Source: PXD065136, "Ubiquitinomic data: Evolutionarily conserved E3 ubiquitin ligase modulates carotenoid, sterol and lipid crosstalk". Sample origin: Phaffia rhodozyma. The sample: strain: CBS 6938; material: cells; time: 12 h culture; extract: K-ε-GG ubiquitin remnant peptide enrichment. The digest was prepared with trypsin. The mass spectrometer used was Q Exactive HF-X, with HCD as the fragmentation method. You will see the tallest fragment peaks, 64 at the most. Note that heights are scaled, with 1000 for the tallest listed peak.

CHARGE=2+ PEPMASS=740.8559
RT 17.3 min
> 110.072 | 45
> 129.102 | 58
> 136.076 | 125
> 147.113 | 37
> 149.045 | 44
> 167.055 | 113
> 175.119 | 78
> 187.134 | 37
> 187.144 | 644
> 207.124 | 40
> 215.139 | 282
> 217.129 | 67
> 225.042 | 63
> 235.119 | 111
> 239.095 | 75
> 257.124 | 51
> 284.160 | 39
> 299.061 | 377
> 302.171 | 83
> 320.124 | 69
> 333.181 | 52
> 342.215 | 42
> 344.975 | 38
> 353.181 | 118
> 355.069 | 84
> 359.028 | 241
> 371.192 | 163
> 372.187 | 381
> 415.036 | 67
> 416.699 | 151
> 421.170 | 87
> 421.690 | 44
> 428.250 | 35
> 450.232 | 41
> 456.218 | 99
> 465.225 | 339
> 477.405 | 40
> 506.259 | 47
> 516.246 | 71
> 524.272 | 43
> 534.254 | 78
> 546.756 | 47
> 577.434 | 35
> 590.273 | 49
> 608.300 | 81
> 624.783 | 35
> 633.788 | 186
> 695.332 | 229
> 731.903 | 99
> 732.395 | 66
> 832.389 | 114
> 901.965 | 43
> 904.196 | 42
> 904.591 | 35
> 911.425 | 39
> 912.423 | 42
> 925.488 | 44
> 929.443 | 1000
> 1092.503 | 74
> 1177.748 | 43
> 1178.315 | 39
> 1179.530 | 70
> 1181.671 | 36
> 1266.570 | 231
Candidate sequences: {"TISSYPHSSASSTR": 0.99}
PTMs: none | Formula: C61H97N19O24 | Monoisotopic mass: 1479.6954 Da | Precursor error: +1.3 ppm | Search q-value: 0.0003 | From protein: Phosphatases ii (A0A0F7SPV4) | Order not fixed by the main ion series: T1-I2, S9-A10, S11-T13
Fragment annotation: 929.443 (y9), 187.144 (a2), 465.225 (y9^2), 215.139 (b2), 1266.570 (y12), 695.332 (y7), 633.788 (y12^2), 371.192 (b4-H2O), 416.699 (y8^2), 136.076 (imm. Y), 832.389 (y8), 235.119 (PH internal), 456.218 (y9-H2O^2), 302.171 (b3), 608.300 (y6), 175.119 (y1), 534.254 (b5-H2O), 1092.503 (y10), 516.246 (b10^2), 1179.530 (y11), 590.273 (y11^2), 546.756 (y10^2), 110.072 (imm. H), 912.423 (y9-NH3), 450.232 (y4), 207.124 (PH-CO internal), 911.425 (y9-H2O), 284.160 (b3-H2O), 624.783 (y12-H2O^2)